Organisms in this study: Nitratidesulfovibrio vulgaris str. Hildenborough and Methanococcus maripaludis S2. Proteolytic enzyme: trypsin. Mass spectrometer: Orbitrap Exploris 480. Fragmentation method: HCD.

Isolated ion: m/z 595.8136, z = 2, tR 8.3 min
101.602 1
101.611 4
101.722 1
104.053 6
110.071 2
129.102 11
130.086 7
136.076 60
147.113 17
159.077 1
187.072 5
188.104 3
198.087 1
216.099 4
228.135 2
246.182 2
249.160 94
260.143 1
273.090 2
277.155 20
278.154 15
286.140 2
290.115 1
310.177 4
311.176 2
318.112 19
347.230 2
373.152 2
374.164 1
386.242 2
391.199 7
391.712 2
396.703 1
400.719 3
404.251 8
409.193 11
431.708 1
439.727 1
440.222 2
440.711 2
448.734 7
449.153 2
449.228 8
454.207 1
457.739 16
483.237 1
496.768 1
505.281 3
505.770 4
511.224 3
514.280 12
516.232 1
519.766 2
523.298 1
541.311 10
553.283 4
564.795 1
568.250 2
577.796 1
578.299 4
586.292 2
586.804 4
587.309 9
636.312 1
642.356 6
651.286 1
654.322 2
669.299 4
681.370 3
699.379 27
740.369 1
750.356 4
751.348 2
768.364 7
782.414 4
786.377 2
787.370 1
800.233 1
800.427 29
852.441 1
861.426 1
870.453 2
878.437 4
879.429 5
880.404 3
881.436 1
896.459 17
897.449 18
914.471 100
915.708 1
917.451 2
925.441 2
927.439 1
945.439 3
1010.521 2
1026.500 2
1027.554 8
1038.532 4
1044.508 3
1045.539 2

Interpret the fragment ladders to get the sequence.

The precursor ion (m/z 595.8136, charge 2+) has a neutral mass of 1189.613 Da.

y ladder from the C-terminus, baseline water + proton = 19.018:
y1 147.113: +128.095 = K
y2 246.182: +99.069 = V
y3 347.230: +101.048 = T
y4 404.251: +57.021 = G
y5 541.311: +137.060 = H
y6 642.356: +101.045 = T
y7 699.379: +57.023 = G
y8 800.427: +101.048 = T
y9 914.471: +114.044 = N
y10 1027.554: +113.083 = L/I
MH+ exceeds the last y ion by 163.07, corresponding to Y

Starting from a proton (1.007), the b series reads from the N-terminus:
b2 277.155: +276.148 = a gap that fits L/I + Y (order open)
b3 391.199: +114.044 = N
b(n) 787.370: +396.171 = a gap, left open
b(n) 945.439: +158.069 = a gap that fits A + S, or G + T (order open)
b(n) 1044.508: +99.069 = V
Beyond the last b ion, up to the whole peptide (MH+, less water): 128.10 = K

Peptide match YINTGTHGTVK; calc. mass 1189.609 Da. These steps cannot tell L from I.

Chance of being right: 99%
Fragment matches:
immonium H 110.071
y1-H2O+ 129.102
y1-NH3+ 130.086
immonium Y 136.076
y1+ 147.113
int TG 159.077
int NT-CO 188.104
int NT-H2O 198.087
int NT 216.099
int IN 228.135
y2+ 246.182
a2+ 249.160
b2+ 277.155
y3+ 347.230
int NTGT 374.164
y4-H2O+ 386.242
b3+ 391.199
y8-H2O++ 391.712
y8++ 400.719
y4+ 404.251
y9-H2O++ 448.734
y9-NH3++ 449.228
y9++ 457.739
y10-NH3++ 505.770
y10++ 514.280
y5-H2O+ 523.298
y5+ 541.311
prec-H2O++ 586.804
y6+ 642.356
y7-H2O+ 681.370
y7+ 699.379
y8-H2O+ 782.414
b7+ 787.370
y8+ 800.427
y9-H2O+ 896.459
y9-NH3+ 897.449
y9+ 914.471
a9+ 917.451
b9-H2O+ 927.439
b9+ 945.439
y10-NH3+ 1010.521
b10-H2O+ 1026.500
y10+ 1027.554
b10+ 1044.508